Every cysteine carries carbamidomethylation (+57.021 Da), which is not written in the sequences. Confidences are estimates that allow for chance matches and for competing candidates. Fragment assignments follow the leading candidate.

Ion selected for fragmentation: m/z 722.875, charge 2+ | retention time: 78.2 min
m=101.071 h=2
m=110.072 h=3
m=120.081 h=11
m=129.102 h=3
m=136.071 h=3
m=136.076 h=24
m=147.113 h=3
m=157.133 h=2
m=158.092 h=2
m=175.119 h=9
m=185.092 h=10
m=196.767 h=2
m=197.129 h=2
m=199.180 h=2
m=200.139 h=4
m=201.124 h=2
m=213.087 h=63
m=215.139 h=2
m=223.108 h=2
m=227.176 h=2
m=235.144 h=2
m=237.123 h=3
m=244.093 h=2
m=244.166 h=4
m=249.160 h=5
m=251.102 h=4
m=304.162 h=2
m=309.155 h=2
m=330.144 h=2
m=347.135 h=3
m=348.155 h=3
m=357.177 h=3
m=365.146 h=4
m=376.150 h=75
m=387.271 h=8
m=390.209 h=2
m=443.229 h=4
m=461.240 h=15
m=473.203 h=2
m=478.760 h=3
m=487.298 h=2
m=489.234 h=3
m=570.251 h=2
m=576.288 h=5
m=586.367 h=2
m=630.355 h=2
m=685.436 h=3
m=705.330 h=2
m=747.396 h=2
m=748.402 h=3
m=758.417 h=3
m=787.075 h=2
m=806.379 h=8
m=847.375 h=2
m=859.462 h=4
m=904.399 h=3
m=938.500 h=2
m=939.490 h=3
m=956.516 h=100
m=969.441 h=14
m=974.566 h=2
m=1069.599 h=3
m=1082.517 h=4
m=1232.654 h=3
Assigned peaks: {"175.119": "y1", "387.271": "y3", "630.355": "y5", "758.417": "y6", "859.462": "y7", "956.516": "y8", "478.760": "y8^2", "1069.599": "y9", "1232.654": "y10", "213.087": "b2", "376.150": "b3", "489.234": "b4", "158.092": "y1-NH3", "938.500": "y8-H2O", "939.490": "y8-NH3", "185.092": "a2", "348.155": "a3", "461.240": "a4", "244.093": "internal QD", "570.251": "internal PTQQD", "101.071": "imm(Q)", "136.076": "imm(Y)"}
Proposed peptide: PDYIPTQQDVLR
Conf.: confident, 99%
Modifications: none
Calculated mass: 1443.7358 Da
Explained intensity: 71%
Backbone bonds with an ion: 8 of 11
Source protein: Guanine nucleotide-binding protein G(i) subunit alpha-2 (LOC127371272, A0A8C4FFE8)
Observed mass: 1443.735 Da

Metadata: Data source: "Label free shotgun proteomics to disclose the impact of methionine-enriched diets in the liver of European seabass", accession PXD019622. In terms of species, the sample is from Dicentrarchus labrax. Cleaved with trypsin. The measurements were made on Q Exactive.